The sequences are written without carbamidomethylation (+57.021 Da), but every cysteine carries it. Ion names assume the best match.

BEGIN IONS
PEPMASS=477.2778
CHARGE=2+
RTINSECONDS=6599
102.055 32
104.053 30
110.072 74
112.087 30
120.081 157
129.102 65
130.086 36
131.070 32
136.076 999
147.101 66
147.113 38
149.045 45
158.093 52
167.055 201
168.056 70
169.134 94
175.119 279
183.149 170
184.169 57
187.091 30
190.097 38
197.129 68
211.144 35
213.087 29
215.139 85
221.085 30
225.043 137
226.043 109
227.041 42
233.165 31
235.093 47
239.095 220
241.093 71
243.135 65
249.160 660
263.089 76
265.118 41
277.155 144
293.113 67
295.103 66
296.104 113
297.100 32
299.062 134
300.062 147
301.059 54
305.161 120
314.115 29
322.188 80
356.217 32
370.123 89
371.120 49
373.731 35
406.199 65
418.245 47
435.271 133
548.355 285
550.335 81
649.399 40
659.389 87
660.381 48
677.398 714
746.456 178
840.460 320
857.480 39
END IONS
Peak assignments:
- 102.055: imm. E
- 112.087: imm. R-NH3
- 120.081: imm. F
- 136.076: imm. Y
- 158.093: y(1)-NH3
- 175.119: y(1)
- 215.139: EL-CO internal
- 243.135: EL internal
- 249.160: a(2)
- 265.118: YE-CO internal
- 277.155: b(2)
- 293.113: YE internal
- 305.161: y(2)-NH3
- 322.188: y(2)
- 356.217: ELL internal
- 406.199: b(3)
- 418.245: y(3)-NH3
- 435.271: y(3)
- 548.355: y(4)
- 659.389: y(5)-H2O
- 677.398: y(5)
- 840.460: y(6)
Sequence: LYELLFR
Probability correct: 0.99
Modified residues: none
Calculated monoisotopic mass: 952.5382 Da
Precursor mass error: +3.0 ppm
Intensity explained: 59%
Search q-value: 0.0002
From protein: IQCH-like ATP-grasp domain-containing protein (CHLRE_10g440950v5, A0A2K3DAH7)
Residues: 919-925
Precursor neutral mass: 952.541 Da
Residues the ladder does not order: none

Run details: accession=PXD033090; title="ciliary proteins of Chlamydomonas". The analysed material came from Chlamydomonas reinhardtii. Recorded for this sample: strain: 21gr (CC-1690, mt+); genotype: wild type; material: cilia. Digestion was done with trypsin. Tandem mass spectra were obtained on Q Exactive HF by means of HCD fragmentation.